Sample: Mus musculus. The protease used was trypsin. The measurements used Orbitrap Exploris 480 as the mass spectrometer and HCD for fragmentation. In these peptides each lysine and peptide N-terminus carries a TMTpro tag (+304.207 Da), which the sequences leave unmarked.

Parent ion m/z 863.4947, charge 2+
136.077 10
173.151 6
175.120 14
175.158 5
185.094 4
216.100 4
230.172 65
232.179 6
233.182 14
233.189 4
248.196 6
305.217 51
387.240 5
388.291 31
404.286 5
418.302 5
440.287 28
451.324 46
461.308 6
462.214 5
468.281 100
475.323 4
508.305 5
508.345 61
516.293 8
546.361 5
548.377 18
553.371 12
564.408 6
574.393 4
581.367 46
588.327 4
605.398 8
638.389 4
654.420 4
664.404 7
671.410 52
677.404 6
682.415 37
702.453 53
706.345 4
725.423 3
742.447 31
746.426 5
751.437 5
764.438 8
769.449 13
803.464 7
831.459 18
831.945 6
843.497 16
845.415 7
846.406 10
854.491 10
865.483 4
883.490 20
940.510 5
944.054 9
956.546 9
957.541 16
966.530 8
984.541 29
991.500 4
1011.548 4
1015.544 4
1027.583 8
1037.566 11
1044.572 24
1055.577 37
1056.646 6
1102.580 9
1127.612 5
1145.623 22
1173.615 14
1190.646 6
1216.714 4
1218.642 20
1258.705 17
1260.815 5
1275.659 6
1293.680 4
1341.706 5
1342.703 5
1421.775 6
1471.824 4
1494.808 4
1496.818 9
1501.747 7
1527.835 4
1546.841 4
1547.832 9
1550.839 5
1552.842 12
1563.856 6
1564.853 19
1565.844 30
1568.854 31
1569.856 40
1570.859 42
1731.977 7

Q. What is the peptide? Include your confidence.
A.
#1 YLTSNTAYGK - 0.99

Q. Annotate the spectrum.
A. 136.077 immonium Y, 216.100 int NT, 305.217 whole tag, 440.287 a1, 451.324 y1, 468.281 b1, 508.345 y2, 553.371 a2, 581.367 b2, 654.420 a3, 664.404 b3-H2O, 671.410 y3, 682.415 b3, 725.423 y4-NH3, 742.447 y4, 751.437 b4-H2O, 769.449 b4, 843.497 y5, 854.491 prec-H2O++, 865.483 b5-H2O, 883.490 b5, 940.510 y6-NH3, 956.546 a6, 957.541 y6, 966.530 b6-H2O, 984.541 b6, 1027.583 a7, 1037.566 b7-H2O, 1044.572 y7, 1055.577 b7, 1127.612 y8-H2O, 1145.623 y8, 1190.646 a8, 1218.642 b8, 1258.705 y9, 1275.659 b9